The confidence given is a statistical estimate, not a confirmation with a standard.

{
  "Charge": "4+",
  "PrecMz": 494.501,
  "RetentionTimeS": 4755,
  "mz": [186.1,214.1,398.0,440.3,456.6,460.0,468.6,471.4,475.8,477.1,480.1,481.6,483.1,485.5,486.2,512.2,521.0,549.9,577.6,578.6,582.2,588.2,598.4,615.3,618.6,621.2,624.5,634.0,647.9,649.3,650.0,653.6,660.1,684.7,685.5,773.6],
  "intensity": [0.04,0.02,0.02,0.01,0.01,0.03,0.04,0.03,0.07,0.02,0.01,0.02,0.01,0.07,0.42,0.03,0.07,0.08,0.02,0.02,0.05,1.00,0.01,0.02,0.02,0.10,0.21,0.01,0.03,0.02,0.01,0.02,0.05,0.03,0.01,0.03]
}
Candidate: NVDLSKYDEVTIYC(+57.02)KK
Probability: 0.99
Elemental formula: C87H139N21O29S
Calculated monoisotopic mass: 1973.9768 Da
Matched intensity: 51%
Cleavages seen: 6 of 15
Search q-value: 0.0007
Protein: Uncharacterized protein (NWMN_0677, A0A0H3K7H0)
Taxon: Staphylococcus aureus
Neutral mass: 1973.975 Da
Residues whose order the peaks leave open: L4-K6, E9-K16
Interpreted peaks: 521.0: y8++ | 578.6: y9++ | 660.1: y10++ | 549.9: y13+++ | 588.2: y14+++ | 621.2: y15+++ | 186.1: a2

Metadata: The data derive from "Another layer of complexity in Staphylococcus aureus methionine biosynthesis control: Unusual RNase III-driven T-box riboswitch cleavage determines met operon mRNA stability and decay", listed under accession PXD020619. The sample analysed here came from Staphylococcus aureus subsp. aureus str. Newman. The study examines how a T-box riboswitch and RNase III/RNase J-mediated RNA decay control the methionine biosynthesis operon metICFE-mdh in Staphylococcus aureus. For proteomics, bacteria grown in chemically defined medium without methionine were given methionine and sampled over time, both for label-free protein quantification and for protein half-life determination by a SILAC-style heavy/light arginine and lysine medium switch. Protease: trypsin. Fragmentation method: CID. Expect fragment mass errors of up to 0.5 m/z.